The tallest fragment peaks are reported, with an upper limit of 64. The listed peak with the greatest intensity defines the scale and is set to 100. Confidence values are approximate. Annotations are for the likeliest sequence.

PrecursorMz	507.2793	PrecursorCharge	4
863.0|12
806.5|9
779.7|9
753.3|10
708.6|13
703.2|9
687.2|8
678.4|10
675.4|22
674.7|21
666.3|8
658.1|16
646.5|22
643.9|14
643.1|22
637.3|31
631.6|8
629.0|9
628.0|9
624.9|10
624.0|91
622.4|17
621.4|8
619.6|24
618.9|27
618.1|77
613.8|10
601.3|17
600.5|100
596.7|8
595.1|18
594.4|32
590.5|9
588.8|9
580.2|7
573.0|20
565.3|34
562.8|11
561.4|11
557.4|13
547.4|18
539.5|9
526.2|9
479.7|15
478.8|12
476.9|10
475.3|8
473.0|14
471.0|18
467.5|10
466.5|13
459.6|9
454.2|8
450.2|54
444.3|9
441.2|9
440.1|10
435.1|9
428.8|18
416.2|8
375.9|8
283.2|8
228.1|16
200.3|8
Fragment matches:
m/z 200.3: a2
m/z 228.1: b2
m/z 283.2: y5++
m/z 450.2: b12+++ or y4-H2O
m/z 526.2: b5
m/z 565.3: y5
m/z 573.0: y10++
m/z 600.5: y16+++
m/z 618.1: b11++
m/z 622.4: b6-H2O
m/z 624.0: y17+++
m/z 637.3: y11++
m/z 678.4: y6
m/z 779.7: y14++
Sequences that fit:
1) (+57.02)-VALKGNIETNHNLPPSHK	0.70
Precursor neutral mass: 2025.088 Da

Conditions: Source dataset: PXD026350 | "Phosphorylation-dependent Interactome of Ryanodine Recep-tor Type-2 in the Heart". Source species: Mus musculus. Conditions of this sample: material: heart ventricle lysate. Peptides were produced with trypsin as the protease. Instrument and fragmentation method: LTQ Orbitrap Discovery, CID. MS2 resolution: low (0.5 m/z tolerance).